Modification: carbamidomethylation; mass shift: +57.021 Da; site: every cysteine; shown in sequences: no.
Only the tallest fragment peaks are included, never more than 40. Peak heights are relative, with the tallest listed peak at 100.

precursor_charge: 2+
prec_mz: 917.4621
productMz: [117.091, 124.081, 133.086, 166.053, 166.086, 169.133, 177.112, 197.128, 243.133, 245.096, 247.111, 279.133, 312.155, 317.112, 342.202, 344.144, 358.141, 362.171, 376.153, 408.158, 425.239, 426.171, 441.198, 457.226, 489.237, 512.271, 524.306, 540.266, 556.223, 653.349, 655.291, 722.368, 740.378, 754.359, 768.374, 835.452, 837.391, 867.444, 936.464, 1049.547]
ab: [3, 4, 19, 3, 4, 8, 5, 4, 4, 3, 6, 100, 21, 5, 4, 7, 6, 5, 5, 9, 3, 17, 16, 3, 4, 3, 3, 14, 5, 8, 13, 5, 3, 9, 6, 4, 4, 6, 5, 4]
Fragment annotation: y2 +PY (279.133); y3 +M(ox) (426.171); b3 +VDP (312.155); b6 +VDE (655.291); b7 +V (754.359); b8 +L (867.444); y3-CH4SO (362.171); y3-H2O (408.158); b9-H2O (936.464); b10-H2O (1049.547); int PV-CO (169.133); int PV (197.128); int LE (243.133); int M(ox)P (245.096); int VM(ox) (247.111); int EVL (342.202); int VDE (344.144); int EVM(ox)-H2O (358.141); int EVM(ox) (376.153); int PVDE (441.198); int DEVL (457.226); int LEVM(ox) (489.237); int PVDEV (540.266); int PVDEVL (653.349)
Leading candidate: VDPVDEVLSLLEVM(ox)PY
Certainty: 0.90
Also possible: -
Modifications: oxidation on M14
Monoisotopic mass: 1832.9118 Da
Precursor mass error: -1.2 ppm
Cleavages seen: 6 of 15
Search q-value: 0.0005
Neutral mass: 1832.910 Da
Order taken from the database: V1-P3, V4-E6, S9-V13, P15-Y16

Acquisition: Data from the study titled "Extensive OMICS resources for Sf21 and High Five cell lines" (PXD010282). Organisms in this study: Spodoptera frugiperda and Trichoplusia ni. Digested with trypsin. Note that fragments of known charge are reported as if singly charged.